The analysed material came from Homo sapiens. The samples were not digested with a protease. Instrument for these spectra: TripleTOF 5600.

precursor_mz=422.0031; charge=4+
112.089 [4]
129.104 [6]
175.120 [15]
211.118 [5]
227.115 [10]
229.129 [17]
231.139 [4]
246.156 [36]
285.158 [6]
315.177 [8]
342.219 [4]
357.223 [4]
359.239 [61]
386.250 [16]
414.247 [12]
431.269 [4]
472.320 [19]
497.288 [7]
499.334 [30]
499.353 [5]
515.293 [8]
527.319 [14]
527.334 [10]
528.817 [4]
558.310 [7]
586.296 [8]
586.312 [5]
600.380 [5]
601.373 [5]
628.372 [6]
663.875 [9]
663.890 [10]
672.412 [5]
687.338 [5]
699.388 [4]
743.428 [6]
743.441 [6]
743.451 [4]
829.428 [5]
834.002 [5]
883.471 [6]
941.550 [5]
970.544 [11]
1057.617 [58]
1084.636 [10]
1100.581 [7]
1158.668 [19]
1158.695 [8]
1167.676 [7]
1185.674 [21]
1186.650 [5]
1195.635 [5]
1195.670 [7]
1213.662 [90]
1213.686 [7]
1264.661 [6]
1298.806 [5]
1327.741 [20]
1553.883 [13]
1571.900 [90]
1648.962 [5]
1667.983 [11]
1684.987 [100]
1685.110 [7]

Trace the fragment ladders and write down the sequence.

The precursor, m/z 422.0031 with charge state 4+, has neutral mass 1683.983 Da.

Starting from water plus a proton (19.018), the y series reads from the C-terminus:
y1 175.120: +156.102 = R
y2 246.156: +71.036 = A
y3 359.239: +113.083 = L/I
y4 472.320: +113.081 = L/I
y5 601.373: +129.053 = E
y6 672.412: +71.039 = A
y7 743.441: +71.029 = A
y? 1057.617: +314.176 = possibly K + W (order not shown)
y? 1158.668: +101.051 = T
y? 1571.900: +413.232 = an unassigned stretch
Remainder from the last y ion to MH+: 113.09 = L/I

Here is the b series, read from the N-terminus and starting from a proton (1.007):
b? 357.223: +356.216 = an unassigned stretch
b? 414.247: +57.024 = G
b? 527.334: +113.087 = L/I
b? 628.372: +101.038 = T
b? 1084.636: +456.264 = an unassigned stretch
b? 1213.662: +129.026 = E

From b 357.223, y 1571.900 and the neutral mass: 243.13 = possibly D + K, or R + S (order not shown)

Together the steps give L{243.13}GLT{314.176}AAELLAR, with each open stretch written as its mass. L stands for leucine or isoleucine, which have the same mass.

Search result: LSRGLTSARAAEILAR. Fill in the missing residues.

SR accounts for the 243.13 gap (calc. 243.133).
SAR accounts for the 314.176 gap (calc. 314.170).
Peptide mass: 1683.974 Da (calculated).

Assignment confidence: 0.99
Fragment ions: 175.12 y1; 246.16 y2; 359.24 y3; 472.32 y4; 601.37 y5; 672.41 y6; 743.44 y7; 1057.62 y10; 1158.67 y11; 1571.90 y15; 357.22 b3; 414.25 b4; 527.33 b5; 628.37 b6; 1084.64 b11; 1213.66 b12; 663.88 b13++; 229.13 y2-NH3; 342.22 y3-NH3; 1553.88 y15-H2O; 1195.67 b12-H2O; 386.25 a4; 499.33 a5; 600.38 a6; 1185.67 a12; 1684.99 precursor; 315.18 int SAR